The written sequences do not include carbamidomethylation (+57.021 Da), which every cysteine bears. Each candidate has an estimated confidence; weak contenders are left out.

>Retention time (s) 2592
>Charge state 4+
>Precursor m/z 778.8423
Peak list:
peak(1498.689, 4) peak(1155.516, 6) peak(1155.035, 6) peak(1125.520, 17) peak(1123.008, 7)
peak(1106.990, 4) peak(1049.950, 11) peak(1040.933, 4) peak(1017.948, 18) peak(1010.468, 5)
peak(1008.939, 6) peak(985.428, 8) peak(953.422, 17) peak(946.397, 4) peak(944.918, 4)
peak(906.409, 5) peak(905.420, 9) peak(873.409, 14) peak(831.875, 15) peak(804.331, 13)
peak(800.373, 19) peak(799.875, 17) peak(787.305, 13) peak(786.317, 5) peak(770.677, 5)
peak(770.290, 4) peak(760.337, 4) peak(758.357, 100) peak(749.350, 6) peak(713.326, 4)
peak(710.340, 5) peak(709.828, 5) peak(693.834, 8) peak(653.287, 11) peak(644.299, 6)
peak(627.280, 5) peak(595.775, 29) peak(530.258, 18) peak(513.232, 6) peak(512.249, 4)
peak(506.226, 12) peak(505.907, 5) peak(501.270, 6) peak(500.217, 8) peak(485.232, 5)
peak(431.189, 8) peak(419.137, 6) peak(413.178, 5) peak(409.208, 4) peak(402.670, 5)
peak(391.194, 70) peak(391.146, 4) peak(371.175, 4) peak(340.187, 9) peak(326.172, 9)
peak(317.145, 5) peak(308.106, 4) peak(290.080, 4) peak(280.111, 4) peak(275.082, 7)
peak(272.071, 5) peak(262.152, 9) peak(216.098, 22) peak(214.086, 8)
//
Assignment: TNTNVNCPIECFM[Oxidation]PLDVQADRDDSRE
Chance of being right: 99%
Mods: oxidation on M13
Theoretical neutral mass: 3111.3332 Da
Precursor error: +2.2 ppm
Explained intensity: 77%
Bond coverage: 15 of 25
Source protein: Fibronectin (Fn1, P11276)
Residues: 2452-2477
Neutral mass: 3111.340 Da
Matched peaks:
* 216.098 = b2
* 272.071 = internal EC-H2O
* 275.082 = internal NC
* 280.111 = internal CF-CO
* 290.080 = internal EC
* 308.106 = internal CF
* 317.145 = b3
* 326.172 = internal PLD
* 340.187 = internal PIE
* 371.175 = internal CPI
* 391.194 = y3
* 413.178 = b4-H2O
* 431.189 = b4
* 500.217 = internal CPIE
* 505.907 = y13+++
* 506.226 = y4
* 512.249 = b5-H2O
* 513.232 = b5-NH3
* 530.258 = b5
* 595.775 = y10++
* 627.280 = b6-NH3
* 644.299 = b6
* 653.287 = y11++
* 709.828 = y12++
* 749.350 = y13-H2O++
* 758.357 = y13++
* 786.317 = b7-H2O
* 787.305 = b7-NH3
* 799.875 = y14-CH4SO++
* 800.373 = y14-CH4SO++ isotope
* 804.331 = b7
* 831.875 = y14++
* 946.397 = y8-NH3
* 953.422 = y16-CH4SO++
* 985.428 = y16++
* 1017.948 = y17-CH4SO++
* 1040.933 = y17-H2O++
* 1049.950 = y17++
* 1498.689 = y13-NH3

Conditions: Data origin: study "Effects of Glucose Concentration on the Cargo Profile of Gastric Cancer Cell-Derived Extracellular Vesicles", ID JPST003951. The sample material stems from Mus musculus. Recorded for this sample: strain: GAN-KP gastric cancer cells; material: extracellular vesicles from conditioned medium. Digestion: trypsin. Instrument = Q Exactive.